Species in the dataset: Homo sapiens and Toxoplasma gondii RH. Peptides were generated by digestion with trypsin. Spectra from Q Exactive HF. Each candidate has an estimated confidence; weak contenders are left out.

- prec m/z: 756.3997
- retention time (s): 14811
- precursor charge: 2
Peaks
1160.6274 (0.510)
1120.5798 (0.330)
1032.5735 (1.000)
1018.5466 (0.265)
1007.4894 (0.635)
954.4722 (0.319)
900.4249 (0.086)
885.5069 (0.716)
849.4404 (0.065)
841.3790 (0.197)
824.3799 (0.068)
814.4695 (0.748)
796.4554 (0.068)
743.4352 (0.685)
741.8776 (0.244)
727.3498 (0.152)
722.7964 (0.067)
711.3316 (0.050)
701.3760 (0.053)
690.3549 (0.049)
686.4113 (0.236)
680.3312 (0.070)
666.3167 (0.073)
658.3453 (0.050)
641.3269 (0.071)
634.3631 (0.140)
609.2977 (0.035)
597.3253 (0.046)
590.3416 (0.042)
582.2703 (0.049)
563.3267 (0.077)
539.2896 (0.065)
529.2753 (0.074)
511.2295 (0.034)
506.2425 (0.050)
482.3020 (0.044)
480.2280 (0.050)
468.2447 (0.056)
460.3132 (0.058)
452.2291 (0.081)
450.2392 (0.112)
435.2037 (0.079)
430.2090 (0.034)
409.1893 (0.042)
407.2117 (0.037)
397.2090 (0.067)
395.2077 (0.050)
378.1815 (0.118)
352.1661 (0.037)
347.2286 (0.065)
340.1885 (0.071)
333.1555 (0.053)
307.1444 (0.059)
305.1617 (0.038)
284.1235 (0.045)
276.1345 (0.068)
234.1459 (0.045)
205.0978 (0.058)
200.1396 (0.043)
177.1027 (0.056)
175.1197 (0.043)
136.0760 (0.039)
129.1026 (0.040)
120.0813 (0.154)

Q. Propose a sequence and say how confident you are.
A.
  GFFGAFAAGPELLSK (confidence 99%)

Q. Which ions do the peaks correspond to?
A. 120.0813: Imm-F, 129.1026: y1-H2O, 177.1027: a2, 205.0978: b2, 234.1459: y2, 276.1345: int(FGA), 284.1235: int(GPE), 340.1885: int(PEL), 347.2286: y3, 352.1661: b3, 397.2090: int(GPEL), 409.1893: b4, 452.2291: a5, 460.3132: y4, 480.2280: b5, 680.3312: b7-H2O, 686.4113: y6, 743.4352: y7, 796.4554: y8-H2O, 814.4695: y8, 885.5069: y9, 1032.5735: y10, 1160.6274: y12
Another precursor seems to contribute: HIAQLAGNSDLILPVPAFNVINGGSHAGNK (4+), giving 727.3498: y8, 954.4722: y10, 1007.4894: b10, 1120.5798: b11